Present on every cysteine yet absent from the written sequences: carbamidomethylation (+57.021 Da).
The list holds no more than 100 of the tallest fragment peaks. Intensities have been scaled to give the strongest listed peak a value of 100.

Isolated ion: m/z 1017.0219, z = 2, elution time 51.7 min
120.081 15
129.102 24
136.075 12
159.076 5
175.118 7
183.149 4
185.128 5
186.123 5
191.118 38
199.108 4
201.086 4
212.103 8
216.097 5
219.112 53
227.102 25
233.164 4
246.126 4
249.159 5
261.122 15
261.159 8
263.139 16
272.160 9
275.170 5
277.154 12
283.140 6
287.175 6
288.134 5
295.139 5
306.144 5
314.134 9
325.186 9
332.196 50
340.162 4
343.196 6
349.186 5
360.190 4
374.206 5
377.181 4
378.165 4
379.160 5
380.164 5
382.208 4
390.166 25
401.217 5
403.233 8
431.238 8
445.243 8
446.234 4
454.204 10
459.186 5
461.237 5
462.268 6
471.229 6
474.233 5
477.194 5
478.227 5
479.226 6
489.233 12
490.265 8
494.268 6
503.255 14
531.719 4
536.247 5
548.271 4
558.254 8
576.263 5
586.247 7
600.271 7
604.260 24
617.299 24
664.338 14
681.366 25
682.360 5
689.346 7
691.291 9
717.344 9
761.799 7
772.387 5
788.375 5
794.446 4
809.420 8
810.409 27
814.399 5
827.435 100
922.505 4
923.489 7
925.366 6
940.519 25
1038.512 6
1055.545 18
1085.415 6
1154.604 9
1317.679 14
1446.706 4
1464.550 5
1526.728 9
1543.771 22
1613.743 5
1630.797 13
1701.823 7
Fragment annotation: 275.170: y(2) +KQ, 446.234: y(4) +NG, 503.255: y(5) +G, 617.299: y(6) +N, 827.435: y(8) +PI, 940.519: y(9) +L, 1055.545: y(10) +N(+0.98), 1154.604: y(11) +V, 1317.679: y(12) +Y, 1446.706: y(13) +E, 1543.771: y(14) +P, 772.387: y(14)++, 1630.797: y(15) +S, 219.112: b(2) +AF, 332.196: b(3) +L, 403.233: b(4) +A, 490.265: b(5) +S, 600.271: y(6)-NH3, 810.409: y(8)-NH3, 923.489: y(9)-NH3, 1038.512: y(10)-NH3, 191.118: a(2), 462.268: a(5), 159.076: AS internal, 185.128: LA internal, 186.123: GK internal, 199.108: PE-CO internal, 227.102: PE internal, 233.164: FL-CO internal, 261.159: FL internal, 263.139: YV internal, 272.160: LAS internal, 314.134: SPE internal, 325.186: PIN internal, 378.165: YVN(+0.98) internal, 382.208: PING internal, 390.166: PEY internal, 477.194: SPEY internal, 489.233: PEYV internal, 604.260: PEYVN(+0.98) internal, 717.344: PEYVN(+0.98)L internal, 120.081: imm F, 136.075: imm Y
Candidates, best first:
1. AFLASPEYVN(+0.98)LPINGNGKQ - 0.98
Molecular formula: C92H141N23O29
Theoretical neutral mass: 2032.0266 Da
Bonds covered: 14 of 18
Protein: Glutathione S-transferase P (GSTP1, P09211)
Location: 192-210
Precursor neutral mass: 2032.029 Da

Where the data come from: In terms of species, the sample is from Homo sapiens. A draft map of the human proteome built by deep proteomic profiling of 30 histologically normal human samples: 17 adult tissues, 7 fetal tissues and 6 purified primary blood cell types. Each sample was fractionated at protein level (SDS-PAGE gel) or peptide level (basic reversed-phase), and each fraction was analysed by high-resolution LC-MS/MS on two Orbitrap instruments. The sample: clinical group: histologically normal; time: fetal; material: testis; extract: basic reversed-phase peptide fractionation; method: basic reversed-phase fractionation, LTQ Orbitrap Elite; fraction: 26. Precursor fragmentation: HCD.